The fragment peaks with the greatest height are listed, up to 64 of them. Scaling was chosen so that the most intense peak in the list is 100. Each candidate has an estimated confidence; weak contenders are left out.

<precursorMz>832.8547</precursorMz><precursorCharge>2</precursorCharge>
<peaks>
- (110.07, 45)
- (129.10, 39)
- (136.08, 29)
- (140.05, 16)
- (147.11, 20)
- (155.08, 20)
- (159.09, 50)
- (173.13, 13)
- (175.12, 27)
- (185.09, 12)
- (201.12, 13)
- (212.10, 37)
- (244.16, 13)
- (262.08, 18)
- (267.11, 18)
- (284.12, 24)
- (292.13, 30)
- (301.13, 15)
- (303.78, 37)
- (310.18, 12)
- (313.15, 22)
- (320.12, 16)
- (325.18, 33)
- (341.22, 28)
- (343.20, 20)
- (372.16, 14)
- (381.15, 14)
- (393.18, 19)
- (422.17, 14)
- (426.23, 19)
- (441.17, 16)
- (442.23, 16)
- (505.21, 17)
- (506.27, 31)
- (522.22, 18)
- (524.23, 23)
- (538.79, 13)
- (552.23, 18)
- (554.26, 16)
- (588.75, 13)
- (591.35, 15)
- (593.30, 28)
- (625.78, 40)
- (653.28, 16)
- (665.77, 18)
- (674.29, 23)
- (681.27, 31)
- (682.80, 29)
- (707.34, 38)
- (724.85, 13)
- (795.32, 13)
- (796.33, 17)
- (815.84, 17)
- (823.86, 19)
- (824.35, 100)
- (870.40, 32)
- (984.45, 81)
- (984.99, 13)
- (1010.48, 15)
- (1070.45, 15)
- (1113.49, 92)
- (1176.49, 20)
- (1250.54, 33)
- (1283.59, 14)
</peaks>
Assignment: GGWNHENYNSPFSR
Confidence in the match: probable
Mods: none
Monoisotopic mass: 1663.7128 Da
Mass error: -10.8 ppm
Matched intensity: 54%
Bond coverage: 9 of 13
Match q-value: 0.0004
Protein match: Acidic mammalian chitinase-like (LOC116307680, A0A6P8J1N3)
Precursor neutral mass: 1663.695 Da
Specificity: one end was not made by the enzyme
Stretches of unproven order: G1-W3, P11-S13
Ion assignments: 824.35 precursor-NH3(2+); 1113.49 y(9); 984.45 y(8); 159.09 imm(W); 110.07 imm(H); 625.78 y(10)(2+); 707.34 y(6); 1250.54 y(10); 870.40 y(7); 681.27 b(6); 506.27 y(4); 136.08 imm(Y); 682.80 y(11)(2+); 593.30 y(5); 175.12 y(1); 674.29 y(11)-NH3(2+); 524.23 a(5); 823.86 precursor-H2O(2+); 552.23 b(5); 267.11 int HE; 653.28 a(6); 301.13 b(3); 381.15 int NHE; 795.32 b(7); 185.09 int SP

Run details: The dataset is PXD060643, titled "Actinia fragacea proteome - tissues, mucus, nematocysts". Taxon: Actinia fragacea. Sample details: extract: SDT buffer protein extract, trypsin digest. The proteins were cleaved with trypsin. Setup: Q Exactive HF, HCD.